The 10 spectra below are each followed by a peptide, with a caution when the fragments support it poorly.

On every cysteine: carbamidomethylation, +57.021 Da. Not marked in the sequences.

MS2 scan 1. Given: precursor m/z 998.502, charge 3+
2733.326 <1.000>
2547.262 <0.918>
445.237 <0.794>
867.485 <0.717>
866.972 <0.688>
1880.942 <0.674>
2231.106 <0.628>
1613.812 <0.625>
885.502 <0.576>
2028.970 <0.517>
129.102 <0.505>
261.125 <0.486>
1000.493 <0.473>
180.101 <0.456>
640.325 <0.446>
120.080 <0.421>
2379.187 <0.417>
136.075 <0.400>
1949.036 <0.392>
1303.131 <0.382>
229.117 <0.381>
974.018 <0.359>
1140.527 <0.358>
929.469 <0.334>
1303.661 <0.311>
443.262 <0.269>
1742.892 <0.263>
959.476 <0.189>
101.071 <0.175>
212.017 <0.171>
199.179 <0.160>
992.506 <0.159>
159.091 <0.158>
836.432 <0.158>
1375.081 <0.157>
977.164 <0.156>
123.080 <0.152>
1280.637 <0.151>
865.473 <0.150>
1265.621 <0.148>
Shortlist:
#1 IM(ox)EGPAFNFLDAPAVRVTGADVPMPYAK (60%)
Neutral mass: 2992.484 Da
Fragment matches:
2733.326 <1.000> (y26+)
2547.262 <0.918> (y24+)
445.237 <0.794> (unknown)
867.485 <0.717> (unknown)
866.972 <0.688> (unknown)
1880.942 <0.674> (unknown)
2231.106 <0.628> (unknown)
1613.812 <0.625> (unknown)
885.502 <0.576> (unknown)
2028.970 <0.517> (unknown)
129.102 <0.505> (y1-H2O+)
261.125 <0.486> (b2+)
1000.493 <0.473> (unknown)
180.101 <0.456> (unknown)
640.325 <0.446> (unknown)
120.080 <0.421> (imm(F))
2379.187 <0.417> (y22+)
136.075 <0.400> (imm(Y))
1949.036 <0.392> (unknown)
1303.131 <0.382> (unknown)
229.117 <0.381> (unknown)
974.018 <0.359> (unknown)
1140.527 <0.358> (unknown)
929.469 <0.334> (y18++)
1303.661 <0.311> (unknown)
443.262 <0.269> (unknown)
1742.892 <0.263> (y17+)
959.476 <0.189> (unknown)
101.071 <0.175> (unknown)
212.017 <0.171> (unknown)
199.179 <0.160> (unknown)
992.506 <0.159> (unknown)
159.091 <0.158> (unknown)
836.432 <0.158> (y16++)
1375.081 <0.157> (unknown)
977.164 <0.156> (unknown)
123.080 <0.152> (unknown)
1280.637 <0.151> (unknown)
865.473 <0.150> (unknown)
1265.621 <0.148> (y24-NH3++)

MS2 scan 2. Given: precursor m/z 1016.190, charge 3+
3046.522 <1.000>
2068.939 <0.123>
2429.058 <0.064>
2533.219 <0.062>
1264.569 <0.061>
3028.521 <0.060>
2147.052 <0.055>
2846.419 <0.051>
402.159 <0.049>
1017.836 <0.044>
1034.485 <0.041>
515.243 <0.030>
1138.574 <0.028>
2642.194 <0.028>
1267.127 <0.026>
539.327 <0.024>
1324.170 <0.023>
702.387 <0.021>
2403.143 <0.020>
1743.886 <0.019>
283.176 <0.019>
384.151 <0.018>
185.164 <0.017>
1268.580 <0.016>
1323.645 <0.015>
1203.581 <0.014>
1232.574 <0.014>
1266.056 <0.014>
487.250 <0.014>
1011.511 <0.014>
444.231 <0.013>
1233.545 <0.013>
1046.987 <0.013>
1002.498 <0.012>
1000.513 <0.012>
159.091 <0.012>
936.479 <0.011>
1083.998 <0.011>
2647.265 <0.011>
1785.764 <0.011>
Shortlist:
#1 ISSLLEEQFQQGKLLACIASRPGQCGR (60%)
Neutral mass: 3045.548 Da
Fragment matches:
3046.522 <1.000> (prec+)
2068.939 <0.123> (unknown)
2429.058 <0.064> (unknown)
2533.219 <0.062> (y22+)
1264.569 <0.061> (unknown)
3028.521 <0.060> (unknown)
2147.052 <0.055> (y19+)
2846.419 <0.051> (y25+)
402.159 <0.049> (unknown)
1017.836 <0.044> (unknown)
1034.485 <0.041> (unknown)
515.243 <0.030> (unknown)
1138.574 <0.028> (unknown)
2642.194 <0.028> (unknown)
1267.127 <0.026> (y22++)
539.327 <0.024> (unknown)
1324.170 <0.023> (unknown)
702.387 <0.021> (unknown)
2403.143 <0.020> (unknown)
1743.886 <0.019> (y16+)
283.176 <0.019> (unknown)
384.151 <0.018> (unknown)
185.164 <0.017> (unknown)
1268.580 <0.016> (unknown)
1323.645 <0.015> (y23++)
1203.581 <0.014> (unknown)
1232.574 <0.014> (unknown)
1266.056 <0.014> (unknown)
487.250 <0.014> (unknown)
1011.511 <0.014> (unknown)
444.231 <0.013> (unknown)
1233.545 <0.013> (unknown)
1046.987 <0.013> (unknown)
1002.498 <0.012> (unknown)
1000.513 <0.012> (y18++)
159.091 <0.012> (unknown)
936.479 <0.011> (y17++)
1083.998 <0.011> (unknown)
2647.265 <0.011> (unknown)
1785.764 <0.011> (unknown)

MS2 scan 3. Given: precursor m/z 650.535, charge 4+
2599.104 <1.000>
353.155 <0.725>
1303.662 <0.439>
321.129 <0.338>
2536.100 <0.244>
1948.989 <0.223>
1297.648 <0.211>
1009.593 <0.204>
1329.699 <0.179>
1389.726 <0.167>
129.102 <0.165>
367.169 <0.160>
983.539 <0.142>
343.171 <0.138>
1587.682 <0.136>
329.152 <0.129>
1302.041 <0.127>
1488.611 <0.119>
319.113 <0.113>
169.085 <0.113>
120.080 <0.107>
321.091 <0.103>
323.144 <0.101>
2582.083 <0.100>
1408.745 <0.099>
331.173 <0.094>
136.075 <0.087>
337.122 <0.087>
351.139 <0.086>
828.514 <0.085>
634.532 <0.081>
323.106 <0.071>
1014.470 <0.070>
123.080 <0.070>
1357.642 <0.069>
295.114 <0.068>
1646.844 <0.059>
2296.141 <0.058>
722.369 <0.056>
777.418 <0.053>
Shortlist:
#1 LRRECPSDECGAGVFM(ox)GSHFDR (60%)
Neutral mass: 2598.111 Da
Fragment matches:
2599.104 <1.000> (unknown)
353.155 <0.725> (unknown)
1303.662 <0.439> (unknown)
321.129 <0.338> (unknown)
2536.100 <0.244> (unknown)
1948.989 <0.223> (unknown)
1297.648 <0.211> (unknown)
1009.593 <0.204> (unknown)
1329.699 <0.179> (unknown)
1389.726 <0.167> (unknown)
129.102 <0.165> (unknown)
367.169 <0.160> (unknown)
983.539 <0.142> (unknown)
343.171 <0.138> (unknown)
1587.682 <0.136> (b14+)
329.152 <0.129> (unknown)
1302.041 <0.127> (unknown)
1488.611 <0.119> (b13+)
319.113 <0.113> (unknown)
169.085 <0.113> (unknown)
120.080 <0.107> (imm(F))
321.091 <0.103> (unknown)
323.144 <0.101> (unknown)
2582.083 <0.100> (unknown)
1408.745 <0.099> (unknown)
331.173 <0.094> (unknown)
136.075 <0.087> (unknown)
337.122 <0.087> (unknown)
351.139 <0.086> (unknown)
828.514 <0.085> (unknown)
634.532 <0.081> (prec-CH4SO++++)
323.106 <0.071> (unknown)
1014.470 <0.070> (b8+)
123.080 <0.070> (unknown)
1357.642 <0.069> (unknown)
295.114 <0.068> (unknown)
1646.844 <0.059> (unknown)
2296.141 <0.058> (unknown)
722.369 <0.056> (unknown)
777.418 <0.053> (unknown)

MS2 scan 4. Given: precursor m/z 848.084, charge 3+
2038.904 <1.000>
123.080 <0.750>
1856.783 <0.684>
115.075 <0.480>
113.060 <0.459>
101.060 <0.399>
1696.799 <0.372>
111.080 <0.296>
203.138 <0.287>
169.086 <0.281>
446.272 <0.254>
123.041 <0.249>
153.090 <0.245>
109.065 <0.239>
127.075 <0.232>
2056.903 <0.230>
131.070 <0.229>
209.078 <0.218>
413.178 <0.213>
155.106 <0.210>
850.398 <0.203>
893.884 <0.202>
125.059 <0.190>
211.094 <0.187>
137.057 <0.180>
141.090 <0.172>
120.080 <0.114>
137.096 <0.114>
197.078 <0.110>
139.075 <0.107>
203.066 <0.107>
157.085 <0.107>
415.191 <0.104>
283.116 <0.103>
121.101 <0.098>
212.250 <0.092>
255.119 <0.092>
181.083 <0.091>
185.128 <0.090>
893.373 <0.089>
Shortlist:
#1 LGQDEDM(ox)DVKYFAQEAISVLALA (60%)
Neutral mass: 2541.230 Da
Fragment matches:
2038.904 <1.000> (b18-H2O+)
123.080 <0.750> (unknown)
1856.783 <0.684> (b16+)
115.075 <0.480> (unknown)
113.060 <0.459> (unknown)
101.060 <0.399> (unknown)
1696.799 <0.372> (unknown)
111.080 <0.296> (unknown)
203.138 <0.287> (y2+)
169.086 <0.281> (unknown)
446.272 <0.254> (unknown)
123.041 <0.249> (unknown)
153.090 <0.245> (unknown)
109.065 <0.239> (unknown)
127.075 <0.232> (unknown)
2056.903 <0.230> (b18+)
131.070 <0.229> (unknown)
209.078 <0.218> (unknown)
413.178 <0.213> (unknown)
155.106 <0.210> (unknown)
850.398 <0.203> (unknown)
893.884 <0.202> (unknown)
125.059 <0.190> (unknown)
211.094 <0.187> (unknown)
137.057 <0.180> (unknown)
141.090 <0.172> (unknown)
120.080 <0.114> (imm(F))
137.096 <0.114> (unknown)
197.078 <0.110> (unknown)
139.075 <0.107> (unknown)
203.066 <0.107> (unknown)
157.085 <0.107> (unknown)
415.191 <0.104> (unknown)
283.116 <0.103> (unknown)
121.101 <0.098> (unknown)
212.250 <0.092> (unknown)
255.119 <0.092> (unknown)
181.083 <0.091> (unknown)
185.128 <0.090> (y2-H2O+)
893.373 <0.089> (b15++)

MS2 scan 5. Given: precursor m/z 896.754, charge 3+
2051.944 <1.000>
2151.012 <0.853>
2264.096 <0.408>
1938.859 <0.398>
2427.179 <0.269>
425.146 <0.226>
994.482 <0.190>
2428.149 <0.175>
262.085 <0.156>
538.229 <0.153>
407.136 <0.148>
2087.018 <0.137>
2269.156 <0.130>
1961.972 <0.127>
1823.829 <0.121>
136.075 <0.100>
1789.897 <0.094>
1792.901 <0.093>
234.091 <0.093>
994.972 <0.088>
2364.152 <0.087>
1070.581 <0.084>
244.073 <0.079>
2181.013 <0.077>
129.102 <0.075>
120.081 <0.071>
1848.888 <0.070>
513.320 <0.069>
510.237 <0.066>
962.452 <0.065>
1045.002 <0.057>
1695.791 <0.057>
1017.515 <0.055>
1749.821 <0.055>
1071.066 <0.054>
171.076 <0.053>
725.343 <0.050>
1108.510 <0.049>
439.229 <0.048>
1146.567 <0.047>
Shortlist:
#1 CTYLVLDEADRMLDM(ox)GFEPQIR (90%)
Theoretical neutral mass: 2687.2393 Da
Matched intensity: 71%
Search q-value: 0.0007
Neutral mass: 2687.240 Da
Fragment matches:
2051.944 <1.000> (y17+)
2151.012 <0.853> (y18+)
2264.096 <0.408> (y19+)
1938.859 <0.398> (y16+)
2427.179 <0.269> (y20+)
425.146 <0.226> (b3+)
994.482 <0.190> (unknown)
2428.149 <0.175> (unknown)
262.085 <0.156> (b2+)
538.229 <0.153> (b4+)
407.136 <0.148> (b3-H2O+)
2087.018 <0.137> (y18-CH4SO+)
2269.156 <0.130> (unknown)
1961.972 <0.127> (unknown)
1823.829 <0.121> (y15+)
136.075 <0.100> (imm(Y))
1789.897 <0.094> (unknown)
1792.901 <0.093> (unknown)
234.091 <0.093> (a2+)
994.972 <0.088> (unknown)
2364.152 <0.087> (unknown)
1070.581 <0.084> (unknown)
244.073 <0.079> (b2-H2O+)
2181.013 <0.077> (unknown)
129.102 <0.075> (unknown)
120.081 <0.071> (imm(F))
1848.888 <0.070> (unknown)
513.320 <0.069> (y4+)
510.237 <0.066> (a4+)
962.452 <0.065> (unknown)
1045.002 <0.057> (unknown)
1695.791 <0.057> (unknown)
1017.515 <0.055> (unknown)
1749.821 <0.055> (unknown)
1071.066 <0.054> (unknown)
171.076 <0.053> (unknown)
725.343 <0.050> (unknown)
1108.510 <0.049> (y9+)
439.229 <0.048> (unknown)
1146.567 <0.047> (unknown)

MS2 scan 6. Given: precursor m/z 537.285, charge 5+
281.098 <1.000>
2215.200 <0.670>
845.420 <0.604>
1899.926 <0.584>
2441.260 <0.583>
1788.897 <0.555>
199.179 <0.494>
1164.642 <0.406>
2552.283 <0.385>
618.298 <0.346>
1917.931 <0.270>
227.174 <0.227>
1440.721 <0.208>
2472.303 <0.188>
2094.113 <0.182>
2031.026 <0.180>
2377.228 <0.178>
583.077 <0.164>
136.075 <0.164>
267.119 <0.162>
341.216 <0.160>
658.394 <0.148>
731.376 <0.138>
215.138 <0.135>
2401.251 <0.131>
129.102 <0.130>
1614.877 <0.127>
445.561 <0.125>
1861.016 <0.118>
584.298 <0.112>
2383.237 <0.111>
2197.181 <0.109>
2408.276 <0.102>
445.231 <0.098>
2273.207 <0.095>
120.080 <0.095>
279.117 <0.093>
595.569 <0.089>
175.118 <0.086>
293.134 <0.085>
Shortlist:
#1 LQM(ox)EAPHIIVGTPGRVFDM(ox)LNRR (60%)
Neutral mass: 2681.389 Da
Fragment matches:
281.098 <1.000> (unknown)
2215.200 <0.670> (unknown)
845.420 <0.604> (unknown)
1899.926 <0.584> (unknown)
2441.260 <0.583> (y21+)
1788.897 <0.555> (unknown)
199.179 <0.494> (unknown)
1164.642 <0.406> (unknown)
2552.283 <0.385> (y22-NH3+)
618.298 <0.346> (unknown)
1917.931 <0.270> (unknown)
227.174 <0.227> (unknown)
1440.721 <0.208> (unknown)
2472.303 <0.188> (unknown)
2094.113 <0.182> (y18+)
2031.026 <0.180> (unknown)
2377.228 <0.178> (unknown)
583.077 <0.164> (unknown)
136.075 <0.164> (unknown)
267.119 <0.162> (unknown)
341.216 <0.160> (unknown)
658.394 <0.148> (unknown)
731.376 <0.138> (unknown)
215.138 <0.135> (unknown)
2401.251 <0.131> (unknown)
129.102 <0.130> (unknown)
1614.877 <0.127> (unknown)
445.561 <0.125> (unknown)
1861.016 <0.118> (unknown)
584.298 <0.112> (unknown)
2383.237 <0.111> (unknown)
2197.181 <0.109> (unknown)
2408.276 <0.102> (unknown)
445.231 <0.098> (unknown)
2273.207 <0.095> (unknown)
120.080 <0.095> (imm(F))
279.117 <0.093> (unknown)
595.569 <0.089> (unknown)
175.118 <0.086> (y1+)
293.134 <0.085> (unknown)

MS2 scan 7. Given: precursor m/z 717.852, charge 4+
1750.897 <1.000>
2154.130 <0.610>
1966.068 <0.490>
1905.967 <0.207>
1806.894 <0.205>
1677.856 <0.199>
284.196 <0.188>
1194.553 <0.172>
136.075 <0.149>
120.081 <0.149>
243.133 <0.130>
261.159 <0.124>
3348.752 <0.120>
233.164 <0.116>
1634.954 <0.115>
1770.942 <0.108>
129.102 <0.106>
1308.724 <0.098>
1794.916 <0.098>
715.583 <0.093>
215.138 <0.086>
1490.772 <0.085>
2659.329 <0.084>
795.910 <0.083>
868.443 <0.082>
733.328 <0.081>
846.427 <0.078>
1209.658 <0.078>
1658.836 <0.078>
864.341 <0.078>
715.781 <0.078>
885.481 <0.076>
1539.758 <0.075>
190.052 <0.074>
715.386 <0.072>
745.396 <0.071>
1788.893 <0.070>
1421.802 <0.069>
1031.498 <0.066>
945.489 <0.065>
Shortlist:
#1 WGEAGAEYVVESTGVFTTMEKAGAHLK (60%)
Neutral mass: 2867.379 Da
Fragment matches:
1750.897 <1.000> (unknown)
2154.130 <0.610> (unknown)
1966.068 <0.490> (unknown)
1905.967 <0.207> (y18+)
1806.894 <0.205> (y17+)
1677.856 <0.199> (y16+)
284.196 <0.188> (unknown)
1194.553 <0.172> (unknown)
136.075 <0.149> (imm(Y))
120.081 <0.149> (imm(F))
243.133 <0.130> (unknown)
261.159 <0.124> (unknown)
3348.752 <0.120> (unknown)
233.164 <0.116> (unknown)
1634.954 <0.115> (unknown)
1770.942 <0.108> (unknown)
129.102 <0.106> (y1-H2O+)
1308.724 <0.098> (unknown)
1794.916 <0.098> (unknown)
715.583 <0.093> (unknown)
215.138 <0.086> (unknown)
1490.772 <0.085> (unknown)
2659.329 <0.084> (unknown)
795.910 <0.083> (y15++)
868.443 <0.082> (unknown)
733.328 <0.081> (unknown)
846.427 <0.078> (unknown)
1209.658 <0.078> (unknown)
1658.836 <0.078> (unknown)
864.341 <0.078> (b8+)
715.781 <0.078> (unknown)
885.481 <0.076> (unknown)
1539.758 <0.075> (unknown)
190.052 <0.074> (unknown)
715.386 <0.072> (unknown)
745.396 <0.071> (y14++)
1788.893 <0.070> (y17-H2O+)
1421.802 <0.069> (unknown)
1031.498 <0.066> (unknown)
945.489 <0.065> (unknown)

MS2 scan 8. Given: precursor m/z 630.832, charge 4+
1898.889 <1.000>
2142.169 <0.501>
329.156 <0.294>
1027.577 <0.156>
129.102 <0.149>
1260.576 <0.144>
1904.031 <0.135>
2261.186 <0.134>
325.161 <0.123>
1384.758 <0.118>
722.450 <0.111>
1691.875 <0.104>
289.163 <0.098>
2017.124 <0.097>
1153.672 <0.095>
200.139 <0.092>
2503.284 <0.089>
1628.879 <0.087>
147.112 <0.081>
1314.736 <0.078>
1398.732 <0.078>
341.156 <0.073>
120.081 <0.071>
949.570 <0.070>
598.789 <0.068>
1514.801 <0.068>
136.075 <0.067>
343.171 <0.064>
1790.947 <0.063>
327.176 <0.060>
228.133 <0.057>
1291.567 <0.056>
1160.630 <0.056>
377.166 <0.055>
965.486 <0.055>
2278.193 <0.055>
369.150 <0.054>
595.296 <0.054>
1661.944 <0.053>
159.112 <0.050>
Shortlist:
#1 AGNNM(ox)LLVGVHGPRTPCEEILVK (90%)
Theoretical neutral mass: 2519.2988 Da
Matched intensity: 15%
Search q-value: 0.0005
Neutral mass: 2519.299 Da
Fragment matches:
1898.889 <1.000> (unknown)
2142.169 <0.501> (unknown)
329.156 <0.294> (unknown)
1027.577 <0.156> (unknown)
129.102 <0.149> (y1-H2O+)
1260.576 <0.144> (unknown)
1904.031 <0.135> (y17+)
2261.186 <0.134> (unknown)
325.161 <0.123> (unknown)
1384.758 <0.118> (unknown)
722.450 <0.111> (unknown)
1691.875 <0.104> (y15+)
289.163 <0.098> (unknown)
2017.124 <0.097> (y18+)
1153.672 <0.095> (unknown)
200.139 <0.092> (unknown)
2503.284 <0.089> (unknown)
1628.879 <0.087> (unknown)
147.112 <0.081> (y1+)
1314.736 <0.078> (unknown)
1398.732 <0.078> (y12+)
341.156 <0.073> (unknown)
120.081 <0.071> (unknown)
949.570 <0.070> (unknown)
598.789 <0.068> (unknown)
1514.801 <0.068> (unknown)
136.075 <0.067> (unknown)
343.171 <0.064> (unknown)
1790.947 <0.063> (y16+)
327.176 <0.060> (unknown)
228.133 <0.057> (unknown)
1291.567 <0.056> (unknown)
1160.630 <0.056> (unknown)
377.166 <0.055> (unknown)
965.486 <0.055> (unknown)
2278.193 <0.055> (y20+)
369.150 <0.054> (unknown)
595.296 <0.054> (unknown)
1661.944 <0.053> (unknown)
159.112 <0.050> (unknown)

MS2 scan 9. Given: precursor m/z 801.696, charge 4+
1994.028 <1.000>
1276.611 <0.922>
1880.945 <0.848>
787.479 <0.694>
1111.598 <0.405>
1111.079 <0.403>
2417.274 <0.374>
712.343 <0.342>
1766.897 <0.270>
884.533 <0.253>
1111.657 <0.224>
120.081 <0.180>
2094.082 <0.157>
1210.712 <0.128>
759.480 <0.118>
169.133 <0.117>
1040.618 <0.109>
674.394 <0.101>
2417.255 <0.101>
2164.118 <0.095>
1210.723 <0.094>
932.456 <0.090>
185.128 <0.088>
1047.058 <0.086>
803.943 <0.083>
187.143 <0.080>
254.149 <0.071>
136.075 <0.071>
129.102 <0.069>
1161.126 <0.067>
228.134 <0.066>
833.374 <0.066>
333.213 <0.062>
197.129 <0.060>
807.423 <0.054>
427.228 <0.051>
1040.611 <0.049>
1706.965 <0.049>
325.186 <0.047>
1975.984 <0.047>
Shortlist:
#1 FRISLGLPVGAVINCADNTGAKNLYIISVK (90%)
Theoretical neutral mass: 3202.7536 Da
Matched intensity: 68%
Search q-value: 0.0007
From protein: Large ribosomal subunit protein uL14 (RPL23, P62829)
Neutral mass: 3202.755 Da
Fragment matches:
1994.028 <1.000> (y18+)
1276.611 <0.922> (unknown)
1880.945 <0.848> (y17+)
787.479 <0.694> (b7+)
1111.598 <0.405> (unknown)
1111.079 <0.403> (y21++)
2417.274 <0.374> (y23+)
712.343 <0.342> (unknown)
1766.897 <0.270> (y16+)
884.533 <0.253> (b8+)
1111.657 <0.224> (b11+)
120.081 <0.180> (imm(F))
2094.082 <0.157> (unknown)
1210.712 <0.128> (unknown)
759.480 <0.118> (a7+)
169.133 <0.117> (int(PV-CO))
1040.618 <0.109> (b10+)
674.394 <0.101> (b6+)
2417.255 <0.101> (unknown)
2164.118 <0.095> (y20+)
1210.723 <0.094> (b12+)
932.456 <0.090> (y17-NH3++)
185.128 <0.088> (unknown)
1047.058 <0.086> (y19++)
803.943 <0.083> (y15++)
187.143 <0.080> (unknown)
254.149 <0.071> (int(PVG))
136.075 <0.071> (imm(Y))
129.102 <0.069> (y1-H2O+)
1161.126 <0.067> (unknown)
228.134 <0.066> (int(IN))
833.374 <0.066> (unknown)
333.213 <0.062> (y3+)
197.129 <0.060> (int(PV))
807.423 <0.054> (unknown)
427.228 <0.051> (unknown)
1040.611 <0.049> (unknown)
1706.965 <0.049> (unknown)
325.186 <0.047> (int(PVGA))
1975.984 <0.047> (unknown)

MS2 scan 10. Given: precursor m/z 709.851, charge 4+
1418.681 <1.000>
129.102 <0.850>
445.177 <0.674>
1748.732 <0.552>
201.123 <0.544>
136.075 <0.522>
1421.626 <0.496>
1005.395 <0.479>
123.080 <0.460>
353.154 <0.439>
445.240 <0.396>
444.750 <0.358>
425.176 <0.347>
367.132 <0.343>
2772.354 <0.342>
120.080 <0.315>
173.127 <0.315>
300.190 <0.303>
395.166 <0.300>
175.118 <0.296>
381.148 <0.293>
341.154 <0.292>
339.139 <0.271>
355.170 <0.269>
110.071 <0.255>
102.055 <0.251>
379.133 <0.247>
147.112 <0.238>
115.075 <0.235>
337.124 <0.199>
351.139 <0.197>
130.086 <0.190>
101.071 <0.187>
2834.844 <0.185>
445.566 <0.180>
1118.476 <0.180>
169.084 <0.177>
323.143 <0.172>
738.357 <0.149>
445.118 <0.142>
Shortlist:
#1 TREGNDLYHEM(ox)IESGVINLKDATSK (60%)
Neutral mass: 2835.375 Da
Fragment matches:
1418.681 <1.000> (unknown)
129.102 <0.850> (y1-H2O+)
445.177 <0.674> (unknown)
1748.732 <0.552> (b15+)
201.123 <0.544> (unknown)
136.075 <0.522> (imm(Y))
1421.626 <0.496> (unknown)
1005.395 <0.479> (unknown)
123.080 <0.460> (unknown)
353.154 <0.439> (unknown)
445.240 <0.396> (unknown)
444.750 <0.358> (unknown)
425.176 <0.347> (unknown)
367.132 <0.343> (unknown)
2772.354 <0.342> (unknown)
120.080 <0.315> (unknown)
173.127 <0.315> (unknown)
300.190 <0.303> (unknown)
395.166 <0.300> (unknown)
175.118 <0.296> (unknown)
381.148 <0.293> (unknown)
341.154 <0.292> (unknown)
339.139 <0.271> (unknown)
355.170 <0.269> (unknown)
110.071 <0.255> (imm(H))
102.055 <0.251> (imm(E))
379.133 <0.247> (unknown)
147.112 <0.238> (y1+)
115.075 <0.235> (unknown)
337.124 <0.199> (unknown)
351.139 <0.197> (unknown)
130.086 <0.190> (y1-NH3+)
101.071 <0.187> (unknown)
2834.844 <0.185> (unknown)
445.566 <0.180> (unknown)
1118.476 <0.180> (unknown)
169.084 <0.177> (unknown)
323.143 <0.172> (unknown)
738.357 <0.149> (unknown)
445.118 <0.142> (unknown)

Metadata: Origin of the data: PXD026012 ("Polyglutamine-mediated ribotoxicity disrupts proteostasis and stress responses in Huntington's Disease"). Species in the dataset: Homo sapiens and Mus musculus. Peptides were produced with trypsin as the protease. Fragment peaks have been charge-reduced to 1+ wherever their charge could be determined.